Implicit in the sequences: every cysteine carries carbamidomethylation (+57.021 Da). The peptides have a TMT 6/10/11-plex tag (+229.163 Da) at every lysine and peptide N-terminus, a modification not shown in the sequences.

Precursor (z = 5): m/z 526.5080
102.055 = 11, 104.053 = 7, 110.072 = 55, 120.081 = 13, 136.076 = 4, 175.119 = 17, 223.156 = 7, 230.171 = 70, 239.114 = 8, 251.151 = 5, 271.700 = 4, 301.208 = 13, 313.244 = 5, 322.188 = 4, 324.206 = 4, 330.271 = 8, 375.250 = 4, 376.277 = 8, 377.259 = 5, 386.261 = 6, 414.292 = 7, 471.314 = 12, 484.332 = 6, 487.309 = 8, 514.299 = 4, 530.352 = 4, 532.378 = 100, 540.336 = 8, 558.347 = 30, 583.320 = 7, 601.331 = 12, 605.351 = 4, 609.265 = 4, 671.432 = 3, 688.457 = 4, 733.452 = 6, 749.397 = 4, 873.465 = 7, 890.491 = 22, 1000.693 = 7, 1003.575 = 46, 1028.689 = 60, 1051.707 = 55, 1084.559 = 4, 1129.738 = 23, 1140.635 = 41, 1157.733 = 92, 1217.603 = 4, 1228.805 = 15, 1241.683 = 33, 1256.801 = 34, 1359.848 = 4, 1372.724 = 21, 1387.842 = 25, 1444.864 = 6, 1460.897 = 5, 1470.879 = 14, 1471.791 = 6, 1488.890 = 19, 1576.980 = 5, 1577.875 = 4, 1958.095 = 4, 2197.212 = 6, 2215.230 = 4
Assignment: AIGSLKEVMTHINEDKR
Estimated probability: 99%
Elemental formula: C106[13C]12H201N28[15N]3O33S | Precursor mass error: -0.0 ppm | Intensity explained: 82% | Backbone bonds with an ion: 15 of 16 | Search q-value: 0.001 | Taxon: Homo sapiens | Order not fixed by the main ion series: N13-E14
Fragment annotation: 175.119 y1 | 532.378 y2 | 324.206 y3 2+ | 890.491 y5 | 1003.575 y6 | 1140.635 y7 | 1241.683 y8 | 1372.724 y9 | 1471.791 y10 | 1958.095 y12 | 2215.230 y15 | 301.208 b1 | 414.292 b2 | 471.314 b3 | 558.347 b4 | 671.432 b5 | 1028.689 b6 | 1157.733 b7 | 1256.801 b8 | 1387.842 b9 | 1488.890 b10 | 873.465 y5-NH3 | 2197.212 y15-H2O | 540.336 b4-H2O | 1470.879 b10-H2O | 530.352 a4 | 1000.693 a6 | 1129.738 a7 | 1228.805 a8 | 1359.848 a9 | 1460.897 a10 | 223.156 int(HI-CO) | 239.114 int(TH) | 251.151 int(HI) | 487.309 int(KE) | 102.055 imm(E) | 104.053 imm(M) | 110.072 imm(H) | 230.171 intact tag

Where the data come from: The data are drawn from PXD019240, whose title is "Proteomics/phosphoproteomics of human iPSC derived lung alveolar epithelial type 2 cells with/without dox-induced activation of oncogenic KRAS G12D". Source species: Homo sapiens. Experimental condition: strain: iPSC line with NKX2-1 GFP and SFTPC tdTomato reporters; material: iPSC-derived alveolar epithelial type 2 cells; genotype: doxycycline-inducible KRAS G12D in AAVS1; extract: whole proteome; tmt mix: doxycycline vs vehicle. Digestion of the proteins employed trypsin. Data were collected on Q Exactive HF-X. Where isotope peaks gave a fragment's charge, it was converted to its singly charged m/z.